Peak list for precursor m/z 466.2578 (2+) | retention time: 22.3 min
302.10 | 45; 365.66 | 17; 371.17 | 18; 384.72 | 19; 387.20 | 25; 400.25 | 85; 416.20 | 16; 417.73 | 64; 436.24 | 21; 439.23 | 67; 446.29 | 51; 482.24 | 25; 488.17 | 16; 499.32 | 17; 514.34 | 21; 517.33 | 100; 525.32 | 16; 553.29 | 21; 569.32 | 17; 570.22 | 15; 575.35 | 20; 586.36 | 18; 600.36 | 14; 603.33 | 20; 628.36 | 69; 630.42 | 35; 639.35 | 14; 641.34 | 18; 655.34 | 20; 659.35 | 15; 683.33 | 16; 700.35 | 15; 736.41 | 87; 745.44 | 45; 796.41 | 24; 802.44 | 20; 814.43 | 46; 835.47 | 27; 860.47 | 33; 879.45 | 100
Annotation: b3 = 302.10; internal-LASK = 400.25; y4 = 446.29; y5-H2O = 499.32; y5 = 517.33; y6 = 630.42; b7-H2O = 683.33; y7 = 745.44; b8-H2O = 796.41; b8 = 814.43; y8 = 860.47
Shortlist:
1. ADDLASKIV - high, 99%
Formula: C40H70N10O15; Theoretical neutral mass: 930.5022 Da; Precursor mass error: -1.2 ppm; Matched intensity: 37%; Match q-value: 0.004; Neutral mass: 930.501 Da; Cleavage: one end was not made by the enzyme; Order taken from the database: S6-I8

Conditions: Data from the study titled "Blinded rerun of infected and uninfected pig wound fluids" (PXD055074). Sample from Sus scrofa domesticus. Conditions of this sample: material: wound fluid from dressing; time: 24 hours post infection (day 1); extract: endogenous peptides (30 kDa filtrate). Enzyme: trypsin. Run on timsTOF HT.